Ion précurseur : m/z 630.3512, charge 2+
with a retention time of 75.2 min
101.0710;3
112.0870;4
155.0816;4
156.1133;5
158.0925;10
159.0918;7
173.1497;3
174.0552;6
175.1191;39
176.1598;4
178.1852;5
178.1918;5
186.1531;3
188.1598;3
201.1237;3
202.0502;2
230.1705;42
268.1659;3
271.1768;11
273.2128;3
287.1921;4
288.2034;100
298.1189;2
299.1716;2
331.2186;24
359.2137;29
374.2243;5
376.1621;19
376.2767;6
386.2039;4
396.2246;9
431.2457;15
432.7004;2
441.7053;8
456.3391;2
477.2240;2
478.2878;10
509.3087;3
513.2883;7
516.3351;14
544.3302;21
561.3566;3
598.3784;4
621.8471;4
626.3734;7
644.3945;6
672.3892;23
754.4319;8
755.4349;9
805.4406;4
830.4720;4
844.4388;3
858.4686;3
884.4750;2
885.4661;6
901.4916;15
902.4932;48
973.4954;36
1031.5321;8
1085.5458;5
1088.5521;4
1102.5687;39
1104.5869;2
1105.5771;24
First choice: [TMT6plex]-EPGLQIW[Dioxidation]R
Certainty: fairly confident
Monoisotopic mass: 1258.6873 Da | Bond coverage: 5 of 7 | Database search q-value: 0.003 | Measured neutral mass: 1258.688 Da
Peak identities:
101.0710 → imm. Q
112.0870 → imm. R-NH3
158.0925 → y1-NH3
159.0918 → imm. W
175.1191 → y1
230.1705 → tag ion
268.1659 → internal-PGL
299.1716 → internal-GLQ
331.2186 → a1
359.2137 → b1
376.1621 → y2-NH3
396.2246 → internal-PGLQ
509.3087 → internal-PGLQI
513.2883 → b3
598.3784 → a4
626.3734 → b4
754.4319 → b5
901.4916 → y7

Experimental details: Organism(s): Homo sapiens. The peptides come from proteins digested with trypsin. The peptide ions were fragmented by HCD; the mass spectrometer was Q Exactive.